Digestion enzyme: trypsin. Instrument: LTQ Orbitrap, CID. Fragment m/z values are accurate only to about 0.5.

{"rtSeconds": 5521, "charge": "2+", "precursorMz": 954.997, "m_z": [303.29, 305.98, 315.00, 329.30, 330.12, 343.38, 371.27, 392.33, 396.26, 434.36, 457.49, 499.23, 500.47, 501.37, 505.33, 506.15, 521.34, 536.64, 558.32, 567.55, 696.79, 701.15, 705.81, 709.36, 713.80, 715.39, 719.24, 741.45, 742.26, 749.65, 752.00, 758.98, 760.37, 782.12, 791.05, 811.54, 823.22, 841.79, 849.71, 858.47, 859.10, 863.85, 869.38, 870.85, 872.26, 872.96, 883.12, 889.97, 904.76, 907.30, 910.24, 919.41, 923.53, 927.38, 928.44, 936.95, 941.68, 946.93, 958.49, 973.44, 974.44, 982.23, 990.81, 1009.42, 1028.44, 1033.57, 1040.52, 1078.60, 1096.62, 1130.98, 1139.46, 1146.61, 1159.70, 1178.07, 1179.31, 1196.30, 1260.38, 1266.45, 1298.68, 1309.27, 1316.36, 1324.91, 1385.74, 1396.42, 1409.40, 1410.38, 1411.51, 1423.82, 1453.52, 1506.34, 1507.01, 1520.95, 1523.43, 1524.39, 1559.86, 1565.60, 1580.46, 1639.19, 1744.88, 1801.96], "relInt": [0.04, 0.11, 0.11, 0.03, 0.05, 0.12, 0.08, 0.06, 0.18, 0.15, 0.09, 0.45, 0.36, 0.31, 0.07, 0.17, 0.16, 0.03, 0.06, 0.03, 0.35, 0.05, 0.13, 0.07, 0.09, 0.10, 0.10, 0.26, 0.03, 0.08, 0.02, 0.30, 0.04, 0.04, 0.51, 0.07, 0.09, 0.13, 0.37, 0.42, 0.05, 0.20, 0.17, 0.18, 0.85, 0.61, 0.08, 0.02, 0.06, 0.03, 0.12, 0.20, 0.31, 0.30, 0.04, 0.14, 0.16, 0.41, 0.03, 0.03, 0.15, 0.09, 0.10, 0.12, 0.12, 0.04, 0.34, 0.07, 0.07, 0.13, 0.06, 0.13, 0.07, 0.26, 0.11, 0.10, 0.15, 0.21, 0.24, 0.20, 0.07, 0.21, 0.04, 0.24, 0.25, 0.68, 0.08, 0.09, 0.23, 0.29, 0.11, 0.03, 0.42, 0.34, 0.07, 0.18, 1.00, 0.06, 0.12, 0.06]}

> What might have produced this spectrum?
#1 LGDAVEQGVINNTVLGYF (prob. 0.99)

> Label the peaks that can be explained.
b(16)	1580.46
b(14)	1410.38
y(4)	499.23
b(15)	1523.43
precursor-NH3^2	946.93
y(9)	1040.52
b(15) 13C	1524.39
y(8)	927.38
y(13)	1453.52
b(9)	869.38
y(8)-NH3	910.24
y(11)	1196.30
b(10)	982.23
b(14) 13C	1411.51
b(11)	1096.62
y(10)	1139.46
y(8) 13C	928.44
b(8)-H2O	752.00

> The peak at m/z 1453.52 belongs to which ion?
mz=1453.52; ion=y(13); description=the last 13 residues (EQGVINNTVLGYF), charge 1+

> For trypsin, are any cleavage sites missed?
Zero missed sites.